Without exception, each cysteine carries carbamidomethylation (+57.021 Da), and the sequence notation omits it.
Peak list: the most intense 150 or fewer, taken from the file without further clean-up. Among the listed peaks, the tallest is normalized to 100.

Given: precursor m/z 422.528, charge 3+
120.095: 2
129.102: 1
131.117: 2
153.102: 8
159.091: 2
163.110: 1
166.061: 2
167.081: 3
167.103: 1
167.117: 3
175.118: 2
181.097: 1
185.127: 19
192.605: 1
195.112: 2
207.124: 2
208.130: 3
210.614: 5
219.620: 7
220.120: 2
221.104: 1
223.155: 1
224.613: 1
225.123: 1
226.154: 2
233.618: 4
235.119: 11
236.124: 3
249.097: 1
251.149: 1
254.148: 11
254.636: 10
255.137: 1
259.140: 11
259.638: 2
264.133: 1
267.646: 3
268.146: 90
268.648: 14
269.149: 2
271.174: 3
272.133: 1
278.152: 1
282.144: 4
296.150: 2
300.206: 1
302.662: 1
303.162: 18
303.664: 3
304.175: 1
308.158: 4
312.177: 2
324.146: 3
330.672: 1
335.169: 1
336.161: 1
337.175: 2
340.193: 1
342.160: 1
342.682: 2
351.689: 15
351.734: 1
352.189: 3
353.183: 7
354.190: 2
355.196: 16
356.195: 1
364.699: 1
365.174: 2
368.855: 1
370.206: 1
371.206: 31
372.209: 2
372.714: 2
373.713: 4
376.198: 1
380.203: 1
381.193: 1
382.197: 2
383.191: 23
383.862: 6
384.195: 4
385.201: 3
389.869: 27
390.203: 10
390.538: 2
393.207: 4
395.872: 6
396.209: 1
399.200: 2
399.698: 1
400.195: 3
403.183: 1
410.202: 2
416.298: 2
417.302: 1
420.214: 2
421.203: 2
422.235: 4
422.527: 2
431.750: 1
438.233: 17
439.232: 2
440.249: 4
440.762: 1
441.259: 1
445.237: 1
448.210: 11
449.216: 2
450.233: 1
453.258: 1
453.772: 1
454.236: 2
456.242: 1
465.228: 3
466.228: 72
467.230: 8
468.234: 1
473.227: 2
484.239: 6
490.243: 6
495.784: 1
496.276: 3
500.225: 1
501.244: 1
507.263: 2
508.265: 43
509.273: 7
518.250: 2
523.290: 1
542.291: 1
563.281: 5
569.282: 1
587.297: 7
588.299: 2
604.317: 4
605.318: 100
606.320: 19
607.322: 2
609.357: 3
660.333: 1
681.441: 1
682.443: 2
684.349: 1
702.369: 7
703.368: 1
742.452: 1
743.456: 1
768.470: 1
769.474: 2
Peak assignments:
185.127	y1
371.206	y2
508.265	y3
254.636	y3 2+
605.318	y4
303.162	y4 2+
702.369	y5
351.689	y5 2+
254.148	b2
383.191	b3
167.117	y1-H2O
393.207	y6-H3PO4 2+
501.244	y8-H3PO4 2+
466.228	b4-H3PO4
233.618	b4-H3PO4 2+
563.281	b5-H3PO4
282.144	b5-H3PO4 2+
660.333	b6-H3PO4
330.672	b6-H3PO4 2+
399.200	b7-H3PO4 2+
226.154	a2
355.196	a3
389.869	precursor-H3PO4 3+
422.527	precursor 3+
195.112	int(PP)
207.124	int(PH-CO)
235.119	int(PH)
296.150	int(HW-CO)
324.146	int(HW)
421.203	int(PHW)
518.250	int(PPHW)
159.091	imm. W
236.124	int(PH) iso1
255.137	y3 2+ iso1
303.664	y4 2+ iso1
352.189	y5 2+ iso1
356.195	a3 iso1
372.209	y2 iso1
384.195	b3 iso1
390.203	precursor-H3PO4 3+ iso1
390.538	precursor-H3PO4 3+ iso2
399.698	b7-H3PO4 2+ iso1
467.230	b4-H3PO4 iso1
468.234	b4-H3PO4 iso2
509.273	y3 iso1
606.320	y4 iso1
607.322	y4 iso2
703.368	y5 iso1
Best match: R[Label:13C(6)15N(4)]SET[Phospho]PPHWR[Label:13C(6)15N(4)] (prob. 99%)
PTMs: a heavy SILAC label on R1, phosphorylation on T4 and a heavy SILAC label on R9; Formula: C39[13C]12H77N10[15N]8O17P; Theoretical neutral mass: 1264.5617 Da; Share of listed intensity explained: 60%; Bond coverage: 7 of 8; Source protein: Peptidyl-prolyl cis-trans isomerase G (PPIG, Q13427); Protein positions: 355-363; Organism: Homo sapiens; Observed mass: 1264.562 Da; Order not shown by the fragments: R1-S2

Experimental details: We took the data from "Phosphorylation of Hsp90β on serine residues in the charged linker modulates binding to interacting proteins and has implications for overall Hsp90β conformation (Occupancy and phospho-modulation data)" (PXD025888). The sample is from Homo sapiens. The instrument in this experiment was Orbitrap Fusion.